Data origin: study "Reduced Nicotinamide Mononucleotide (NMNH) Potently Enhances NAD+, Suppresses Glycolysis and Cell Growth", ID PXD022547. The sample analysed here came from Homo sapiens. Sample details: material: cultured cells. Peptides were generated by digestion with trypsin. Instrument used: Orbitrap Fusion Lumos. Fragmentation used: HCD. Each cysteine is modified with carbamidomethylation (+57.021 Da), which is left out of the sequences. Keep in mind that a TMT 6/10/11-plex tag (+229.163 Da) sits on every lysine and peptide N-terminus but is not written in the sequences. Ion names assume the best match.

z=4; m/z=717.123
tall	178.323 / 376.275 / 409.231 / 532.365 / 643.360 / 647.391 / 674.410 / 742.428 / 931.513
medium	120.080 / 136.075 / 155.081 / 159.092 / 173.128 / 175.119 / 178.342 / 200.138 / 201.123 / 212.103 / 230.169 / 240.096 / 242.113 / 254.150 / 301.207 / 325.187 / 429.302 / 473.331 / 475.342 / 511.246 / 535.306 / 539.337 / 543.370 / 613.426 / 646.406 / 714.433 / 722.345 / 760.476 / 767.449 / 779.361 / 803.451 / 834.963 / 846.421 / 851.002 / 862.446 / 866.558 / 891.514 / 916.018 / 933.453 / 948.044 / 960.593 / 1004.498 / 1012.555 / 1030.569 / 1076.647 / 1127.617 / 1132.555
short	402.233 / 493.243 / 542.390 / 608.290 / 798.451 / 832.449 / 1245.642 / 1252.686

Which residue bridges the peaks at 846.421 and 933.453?
The match is serine (S): gap 87.032, residue mass 87.032.

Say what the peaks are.
Imm-F	120.080
y1	175.119
intact tag	230.169
y3	409.231
b3	543.370
b4	674.410
b5	803.451
y7	846.421
b6	931.513
y8	933.453
y9	1004.498
y10	1132.555
y11	1245.642

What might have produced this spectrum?
LSLMEQVSGVEAFLQASQPPDPHR
Estimated probability: 99%

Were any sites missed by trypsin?
Missed cleavages: none.

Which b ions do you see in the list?
b3, b4, b5 and b6.